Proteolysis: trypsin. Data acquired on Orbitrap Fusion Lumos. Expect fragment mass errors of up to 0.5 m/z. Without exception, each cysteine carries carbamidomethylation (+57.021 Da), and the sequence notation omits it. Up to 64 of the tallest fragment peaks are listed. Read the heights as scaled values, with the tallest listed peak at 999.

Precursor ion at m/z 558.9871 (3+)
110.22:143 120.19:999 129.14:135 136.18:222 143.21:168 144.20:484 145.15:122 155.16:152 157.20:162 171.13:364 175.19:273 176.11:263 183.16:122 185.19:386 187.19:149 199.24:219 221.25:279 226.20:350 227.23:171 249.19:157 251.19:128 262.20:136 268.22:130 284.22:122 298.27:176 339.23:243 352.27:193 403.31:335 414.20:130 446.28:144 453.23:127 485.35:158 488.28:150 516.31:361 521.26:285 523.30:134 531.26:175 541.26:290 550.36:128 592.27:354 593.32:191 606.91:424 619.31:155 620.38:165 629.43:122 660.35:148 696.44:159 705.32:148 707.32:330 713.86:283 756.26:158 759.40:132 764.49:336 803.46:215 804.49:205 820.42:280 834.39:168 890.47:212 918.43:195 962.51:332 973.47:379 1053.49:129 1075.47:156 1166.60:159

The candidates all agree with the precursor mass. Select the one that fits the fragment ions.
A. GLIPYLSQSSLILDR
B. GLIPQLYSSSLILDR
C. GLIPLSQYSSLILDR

B, i.e. GLIPQLYSSSLILDR. Series b and y, matched ions: 9 for A, 12 for B and 9 for C.

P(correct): 99%
Labelled peaks: imm. Y at 136.18, b2 at 171.13, y1 at 175.19, b3 at 284.22, y3 at 403.31, y4 at 516.31, y5 at 629.43, y12(2+) at 696.44, y7 at 803.46, y8 at 890.47, y9 at 1053.49, y10 at 1166.60